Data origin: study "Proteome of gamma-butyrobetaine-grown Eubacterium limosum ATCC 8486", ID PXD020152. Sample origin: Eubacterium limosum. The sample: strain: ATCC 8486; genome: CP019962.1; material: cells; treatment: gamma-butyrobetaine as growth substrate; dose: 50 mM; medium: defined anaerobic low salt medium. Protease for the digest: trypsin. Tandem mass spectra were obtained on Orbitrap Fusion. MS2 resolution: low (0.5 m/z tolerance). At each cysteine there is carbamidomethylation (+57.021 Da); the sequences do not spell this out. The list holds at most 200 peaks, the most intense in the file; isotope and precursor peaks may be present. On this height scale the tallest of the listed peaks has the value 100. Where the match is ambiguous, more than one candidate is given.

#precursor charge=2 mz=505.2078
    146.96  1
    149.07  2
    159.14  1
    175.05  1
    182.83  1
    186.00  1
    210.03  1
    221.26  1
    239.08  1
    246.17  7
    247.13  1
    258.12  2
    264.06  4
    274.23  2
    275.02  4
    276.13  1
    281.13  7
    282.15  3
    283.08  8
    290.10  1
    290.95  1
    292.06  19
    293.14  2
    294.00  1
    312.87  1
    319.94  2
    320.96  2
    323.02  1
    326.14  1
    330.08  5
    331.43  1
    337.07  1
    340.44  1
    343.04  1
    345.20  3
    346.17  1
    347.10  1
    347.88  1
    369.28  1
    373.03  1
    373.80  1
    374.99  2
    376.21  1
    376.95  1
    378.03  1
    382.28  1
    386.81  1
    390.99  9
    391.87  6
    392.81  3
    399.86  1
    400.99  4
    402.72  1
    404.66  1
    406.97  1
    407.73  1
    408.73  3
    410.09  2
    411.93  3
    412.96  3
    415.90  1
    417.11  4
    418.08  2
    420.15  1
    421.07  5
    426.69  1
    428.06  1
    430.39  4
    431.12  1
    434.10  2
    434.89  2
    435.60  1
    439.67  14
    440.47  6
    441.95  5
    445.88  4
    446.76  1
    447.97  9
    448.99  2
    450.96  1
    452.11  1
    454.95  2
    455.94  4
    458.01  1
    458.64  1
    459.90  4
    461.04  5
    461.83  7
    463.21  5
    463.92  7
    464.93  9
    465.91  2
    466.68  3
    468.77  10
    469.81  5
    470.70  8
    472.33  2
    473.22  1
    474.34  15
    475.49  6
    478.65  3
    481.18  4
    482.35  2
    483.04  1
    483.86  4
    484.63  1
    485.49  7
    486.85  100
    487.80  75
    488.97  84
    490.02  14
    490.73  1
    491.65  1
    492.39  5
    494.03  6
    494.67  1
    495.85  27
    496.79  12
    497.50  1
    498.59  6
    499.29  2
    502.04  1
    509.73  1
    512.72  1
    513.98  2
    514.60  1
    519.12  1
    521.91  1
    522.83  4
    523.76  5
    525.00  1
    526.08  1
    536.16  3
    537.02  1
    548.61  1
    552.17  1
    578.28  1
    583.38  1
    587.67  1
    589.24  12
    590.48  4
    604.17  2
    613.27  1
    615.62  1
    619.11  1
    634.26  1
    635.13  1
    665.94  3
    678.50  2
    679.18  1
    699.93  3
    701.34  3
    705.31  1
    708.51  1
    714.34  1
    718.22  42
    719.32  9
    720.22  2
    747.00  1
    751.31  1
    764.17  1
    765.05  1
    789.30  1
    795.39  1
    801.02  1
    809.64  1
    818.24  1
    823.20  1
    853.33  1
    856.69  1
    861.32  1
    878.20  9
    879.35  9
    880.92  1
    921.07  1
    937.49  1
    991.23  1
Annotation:
mz,ion
246.17,y2
345.20,y3
474.34,y4
589.24,y5
718.22,y6
878.20,y7
439.67,y7^2
292.06,b2
421.07,b3
536.16,b4
701.34,y6-17
264.06,a2
475.49,y4 13C
537.02,b4 13C
719.32,y6 13C
Leading candidate: MCEDEVAR
Match confidence: very high
PTMs: only the fixed ones | Chemical formula: C38H64N12O16S2 | Theoretical neutral mass: 1008.4005 Da | Precursor error: +0.6 ppm | Bonds covered: 6 of 7